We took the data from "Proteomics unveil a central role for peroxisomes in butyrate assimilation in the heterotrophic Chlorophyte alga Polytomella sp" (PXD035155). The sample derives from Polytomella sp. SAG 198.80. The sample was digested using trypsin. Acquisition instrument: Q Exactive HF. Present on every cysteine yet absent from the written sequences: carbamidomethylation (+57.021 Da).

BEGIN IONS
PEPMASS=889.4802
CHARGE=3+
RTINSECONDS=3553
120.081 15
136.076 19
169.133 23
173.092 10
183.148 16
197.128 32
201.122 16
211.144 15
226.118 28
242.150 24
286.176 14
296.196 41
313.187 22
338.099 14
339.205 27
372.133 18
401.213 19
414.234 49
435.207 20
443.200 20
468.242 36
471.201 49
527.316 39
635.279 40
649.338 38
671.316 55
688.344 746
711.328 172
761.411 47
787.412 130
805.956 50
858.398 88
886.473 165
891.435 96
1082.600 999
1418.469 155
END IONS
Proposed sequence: TALQISFPQLENELPVVVPCNVAK
Posterior probability: 90%
Lower-ranked matches: none
Mods: only the fixed ones
Chemical formula: C120H196N30O36S
Error: +1.4 ppm
Intensity explained: 83%
Cleavages seen: 9 of 23
Protein: arginine--tRNA ligase (PPAR00522_LOCUS6574, A0A6U0UU46)
Location: 19-42
Neutral mass: 2665.419 Da
Peak annotations:
120.081: Imm-F
169.133: PV-CO internal
173.092: b2
183.148: LP-CO internal
197.128: PV internal
201.122: y2-NH3
211.144: LP internal
226.118: PQ internal
242.150: LQ internal
286.176: b3
296.196: PVV internal
313.187: ALQ internal
339.205: PQL internal
372.133: PCN internal
414.234: b4
468.242: PQLE internal
471.201: VPCN internal
527.316: b5
671.316: y6-NH3
688.344: y6
711.328: PQLENE internal
761.411: b7
787.412: y7
886.473: y8
1082.600: y10